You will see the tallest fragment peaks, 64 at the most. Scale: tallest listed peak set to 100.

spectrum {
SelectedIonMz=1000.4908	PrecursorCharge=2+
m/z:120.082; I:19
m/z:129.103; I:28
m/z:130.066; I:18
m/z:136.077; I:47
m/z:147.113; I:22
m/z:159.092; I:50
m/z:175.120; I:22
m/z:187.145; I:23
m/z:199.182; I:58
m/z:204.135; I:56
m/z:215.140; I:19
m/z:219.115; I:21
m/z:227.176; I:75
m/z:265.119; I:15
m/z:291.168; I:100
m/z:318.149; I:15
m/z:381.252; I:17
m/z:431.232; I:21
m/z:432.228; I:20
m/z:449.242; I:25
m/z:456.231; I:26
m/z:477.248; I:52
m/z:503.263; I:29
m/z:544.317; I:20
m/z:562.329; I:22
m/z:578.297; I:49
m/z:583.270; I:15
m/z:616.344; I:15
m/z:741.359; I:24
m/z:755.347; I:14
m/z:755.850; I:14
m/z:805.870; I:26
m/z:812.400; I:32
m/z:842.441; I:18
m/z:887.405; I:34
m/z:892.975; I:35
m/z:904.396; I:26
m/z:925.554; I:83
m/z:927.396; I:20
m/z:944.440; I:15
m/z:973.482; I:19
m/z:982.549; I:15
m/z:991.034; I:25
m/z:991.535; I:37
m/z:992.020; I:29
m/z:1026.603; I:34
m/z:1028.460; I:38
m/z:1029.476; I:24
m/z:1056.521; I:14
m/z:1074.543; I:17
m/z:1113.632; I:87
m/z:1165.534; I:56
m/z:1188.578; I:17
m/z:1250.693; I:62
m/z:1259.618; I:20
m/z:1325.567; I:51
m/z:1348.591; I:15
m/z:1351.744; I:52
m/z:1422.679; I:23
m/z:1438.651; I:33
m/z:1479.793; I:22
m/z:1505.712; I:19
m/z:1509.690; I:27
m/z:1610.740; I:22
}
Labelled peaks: 147.113 [y1 +K], 204.135 [y2 +G], 291.168 [y3 +S], 477.248 [y4 +W], 578.297 [y5 +T], 741.359 [y6 +Y], 812.400 [y7 +A], 1165.534 [y10 +HTD], 583.270 [y10++], 1325.567 [y11 +C(cam)], 1438.651 [y12 +L], 1509.690 [y13 +A], 755.347 [y13++], 1610.740 [y14 +T], 805.870 [y14++], 887.405 [y15++ +Y], 227.176 [b2 +IL], 562.329 [b5 +YTA], 1188.578 [b10], 1259.618 [b11 +A], 1422.679 [b12 +Y], 129.103 [y1-H2O], 544.317 [b5-H2O], 1505.712 [b13-H2O], 199.182 [a2], 265.119 [internal YT], 449.242 [internal LYTA], 136.077 [immonium Y], 159.092 [immonium W], 755.850 [y13++ M+1]
Leading candidate: ILYTALC(cam)HTDAYTWSGK (0.99)
Modified residues: carbamidomethylation on C7
Formula: C91H134N22O27S
Monoisotopic mass: 1998.9509 Da
Intensity explained: 52%
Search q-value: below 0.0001
Measured neutral mass: 1998.967 Da
Stretches of unproven order: H8-D10

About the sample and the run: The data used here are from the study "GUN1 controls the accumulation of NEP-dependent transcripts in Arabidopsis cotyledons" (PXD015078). Sample: Arabidopsis thaliana. The sample: strain: Col-0; genotype: wild type; material: seedlings (cotyledons); treatment: lincomycin; time: 6 days after sowing; extract: soluble protein fraction. The sample was digested using trypsin. Spectrometer: Q Exactive.